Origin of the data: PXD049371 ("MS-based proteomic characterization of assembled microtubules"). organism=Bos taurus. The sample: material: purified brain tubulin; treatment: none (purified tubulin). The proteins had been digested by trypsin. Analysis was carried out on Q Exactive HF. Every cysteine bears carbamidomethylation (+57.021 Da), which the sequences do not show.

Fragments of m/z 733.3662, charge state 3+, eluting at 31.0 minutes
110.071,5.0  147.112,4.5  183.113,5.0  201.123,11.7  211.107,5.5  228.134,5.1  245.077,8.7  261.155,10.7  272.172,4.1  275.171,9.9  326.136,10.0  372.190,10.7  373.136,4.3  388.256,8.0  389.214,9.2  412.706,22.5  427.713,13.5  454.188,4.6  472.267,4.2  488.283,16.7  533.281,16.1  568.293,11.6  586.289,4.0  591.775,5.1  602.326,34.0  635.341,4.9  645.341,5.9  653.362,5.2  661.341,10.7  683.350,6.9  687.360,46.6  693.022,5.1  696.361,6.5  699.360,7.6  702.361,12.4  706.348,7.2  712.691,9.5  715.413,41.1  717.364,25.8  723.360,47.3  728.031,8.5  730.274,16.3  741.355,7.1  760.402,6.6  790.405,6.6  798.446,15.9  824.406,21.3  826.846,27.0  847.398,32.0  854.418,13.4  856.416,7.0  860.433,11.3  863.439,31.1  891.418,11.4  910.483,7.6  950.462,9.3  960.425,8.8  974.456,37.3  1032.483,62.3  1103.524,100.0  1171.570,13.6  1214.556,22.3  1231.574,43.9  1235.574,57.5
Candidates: unassigned
Observed mass: 2197.077 Da